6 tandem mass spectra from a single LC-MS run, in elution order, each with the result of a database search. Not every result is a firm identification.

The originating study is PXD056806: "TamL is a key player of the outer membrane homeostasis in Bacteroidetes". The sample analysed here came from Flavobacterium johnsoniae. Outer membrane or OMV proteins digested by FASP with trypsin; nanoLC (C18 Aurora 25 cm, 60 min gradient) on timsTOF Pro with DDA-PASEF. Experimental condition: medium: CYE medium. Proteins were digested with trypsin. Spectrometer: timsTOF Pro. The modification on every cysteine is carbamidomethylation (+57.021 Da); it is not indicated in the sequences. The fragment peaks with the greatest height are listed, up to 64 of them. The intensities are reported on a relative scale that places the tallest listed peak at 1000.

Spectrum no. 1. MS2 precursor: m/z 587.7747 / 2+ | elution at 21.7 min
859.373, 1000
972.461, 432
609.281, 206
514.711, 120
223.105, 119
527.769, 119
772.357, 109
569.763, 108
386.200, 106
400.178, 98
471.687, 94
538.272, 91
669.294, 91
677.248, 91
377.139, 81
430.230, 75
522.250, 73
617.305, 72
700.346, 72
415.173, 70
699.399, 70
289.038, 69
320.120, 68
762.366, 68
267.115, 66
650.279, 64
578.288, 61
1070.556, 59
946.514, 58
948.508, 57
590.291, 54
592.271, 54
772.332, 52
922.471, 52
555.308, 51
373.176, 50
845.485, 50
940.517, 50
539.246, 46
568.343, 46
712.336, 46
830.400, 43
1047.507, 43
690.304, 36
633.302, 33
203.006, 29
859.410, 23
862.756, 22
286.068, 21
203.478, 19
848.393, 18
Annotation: y6 (522.250), y7 (609.281), y9 (859.373), y10 (972.461)
Likeliest peptide: AMLSYSSGSSGK
Reliability: 90%
Explained intensity: 36%
Observed mass: 1173.535 Da
Residues the ladder does not order: A1-M2, S4-Y5, S7-K12

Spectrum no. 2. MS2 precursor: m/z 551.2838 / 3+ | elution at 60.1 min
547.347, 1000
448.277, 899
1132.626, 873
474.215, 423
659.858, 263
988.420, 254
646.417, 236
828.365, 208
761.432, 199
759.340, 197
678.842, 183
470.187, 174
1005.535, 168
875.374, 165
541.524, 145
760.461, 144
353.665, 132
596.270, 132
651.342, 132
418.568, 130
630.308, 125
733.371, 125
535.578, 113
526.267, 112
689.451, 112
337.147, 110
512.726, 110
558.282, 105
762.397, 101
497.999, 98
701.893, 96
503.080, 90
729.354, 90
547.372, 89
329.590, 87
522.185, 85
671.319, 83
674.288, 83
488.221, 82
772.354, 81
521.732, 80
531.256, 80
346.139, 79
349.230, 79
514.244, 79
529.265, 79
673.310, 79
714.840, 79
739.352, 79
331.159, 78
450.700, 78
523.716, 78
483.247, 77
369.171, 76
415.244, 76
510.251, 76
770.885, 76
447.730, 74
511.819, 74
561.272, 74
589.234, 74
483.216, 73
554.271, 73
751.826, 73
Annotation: y4 (448.277), y5 (547.347), b5-H2O (630.308), y6 (646.417), y11-NH3^2+ (651.342), y11^2+ (659.858), y7 (760.461), b8-H2O (988.420), y10 (1132.626)
Likeliest peptide: EGFWKEN[+0.9840]NVVTSLK
Reliability: 55%
Also possible: EGFWKENN[+0.9840]VVTSLK [30%]
The fragments leave the site open.
Observed mass: 1650.830 Da

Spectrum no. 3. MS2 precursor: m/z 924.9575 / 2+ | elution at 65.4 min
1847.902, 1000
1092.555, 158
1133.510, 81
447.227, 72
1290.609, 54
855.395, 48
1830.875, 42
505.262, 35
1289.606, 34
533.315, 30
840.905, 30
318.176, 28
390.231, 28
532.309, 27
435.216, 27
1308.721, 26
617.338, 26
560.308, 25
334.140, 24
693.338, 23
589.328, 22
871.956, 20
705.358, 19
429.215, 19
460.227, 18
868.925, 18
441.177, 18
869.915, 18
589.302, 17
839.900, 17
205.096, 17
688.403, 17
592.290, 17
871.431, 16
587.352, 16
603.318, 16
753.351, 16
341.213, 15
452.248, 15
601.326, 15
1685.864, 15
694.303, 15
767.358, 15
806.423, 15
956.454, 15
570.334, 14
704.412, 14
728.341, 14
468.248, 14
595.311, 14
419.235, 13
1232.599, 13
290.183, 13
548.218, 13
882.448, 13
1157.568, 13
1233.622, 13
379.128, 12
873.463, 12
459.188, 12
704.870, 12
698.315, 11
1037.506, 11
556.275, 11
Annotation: a3 (290.183), b3 (318.176), y3 (390.231), b4-H2O (429.215), b4 (447.227), y4 (505.262), a5 (532.309), b5 (560.308), y5 (592.290), b6 (617.338), y6 (693.338), y14^2+ (839.900), y9 (1133.510), y10 (1232.599), y11 (1289.606), y11 isotope (1290.609)
Likeliest peptide: IGFELGVNYYTSN[+0.9840]DKK
Reliability: 90%
Explained intensity: 21%
Observed mass: 1847.900 Da
Residues the ladder does not order: I1-G2, N8-Y10, D14-K16

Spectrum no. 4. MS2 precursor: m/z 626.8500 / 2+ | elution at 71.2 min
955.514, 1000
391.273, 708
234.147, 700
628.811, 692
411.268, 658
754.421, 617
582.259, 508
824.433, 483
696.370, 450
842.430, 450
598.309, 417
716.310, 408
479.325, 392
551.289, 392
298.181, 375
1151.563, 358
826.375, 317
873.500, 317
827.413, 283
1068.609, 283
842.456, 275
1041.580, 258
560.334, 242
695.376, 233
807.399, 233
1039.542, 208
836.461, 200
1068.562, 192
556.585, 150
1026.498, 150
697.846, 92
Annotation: y2 (234.147), b3 (298.181), b4 (411.268), y6 (695.376), y7-H2O (824.433), y7 (842.430), y8 (955.514), y9 (1068.609)
Likeliest peptide: SPILFLGQYSK
Reliability: 99%
Explained intensity: 35%
Observed mass: 1251.685 Da
Residues the ladder does not order: S1-P2, L6-Y9, S10-K11

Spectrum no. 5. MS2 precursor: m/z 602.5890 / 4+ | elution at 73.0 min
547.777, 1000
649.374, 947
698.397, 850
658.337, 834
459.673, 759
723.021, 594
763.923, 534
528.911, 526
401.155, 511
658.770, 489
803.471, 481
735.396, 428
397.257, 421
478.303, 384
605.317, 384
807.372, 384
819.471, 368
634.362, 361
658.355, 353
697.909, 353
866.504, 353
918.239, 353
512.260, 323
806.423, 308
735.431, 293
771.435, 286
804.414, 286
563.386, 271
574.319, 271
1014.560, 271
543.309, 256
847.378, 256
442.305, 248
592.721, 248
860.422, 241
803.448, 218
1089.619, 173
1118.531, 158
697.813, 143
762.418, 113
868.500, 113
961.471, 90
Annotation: b5 (543.309), y5 (574.319), y12^2+ (649.374), b6 (658.337), y13^2+ (697.909), y14^2+ (762.418), y7 (804.414), b8-H2O (866.504)
Likeliest peptide: KITEADLIEPPIGIITEN[+0.9840]GVRK
Reliability: 55%
Also possible: KITEADLIEPPIGLITEN[+0.9840]GVRK [30%]; something unlisted [15%]
The sequence fits with Ile and with Leu.
Observed mass: 2406.327 Da

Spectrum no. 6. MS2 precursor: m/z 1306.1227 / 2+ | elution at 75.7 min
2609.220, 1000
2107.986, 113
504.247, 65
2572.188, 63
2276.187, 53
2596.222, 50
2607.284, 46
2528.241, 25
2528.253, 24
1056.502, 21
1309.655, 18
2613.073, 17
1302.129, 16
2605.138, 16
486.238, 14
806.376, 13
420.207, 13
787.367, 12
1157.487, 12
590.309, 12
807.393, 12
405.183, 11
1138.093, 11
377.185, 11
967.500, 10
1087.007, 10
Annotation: a4 (377.185), b4 (405.183), y3 (420.207), b5-H2O (486.238), b5 (504.247), y5 (590.309), b7 (787.367), y7 (806.376), y18 (2107.986)
Likeliest peptide: MTTAVPWQSQNYGDLITN[+0.9840]GINMR
Reliability: 85%
Also possible: something unlisted [15%]
Explained intensity: 16%
Observed mass: 2610.231 Da
Residues the ladder does not order: M1-A4, P6-W7, Q8-I16, T17-N18, G19-I20, N21-R23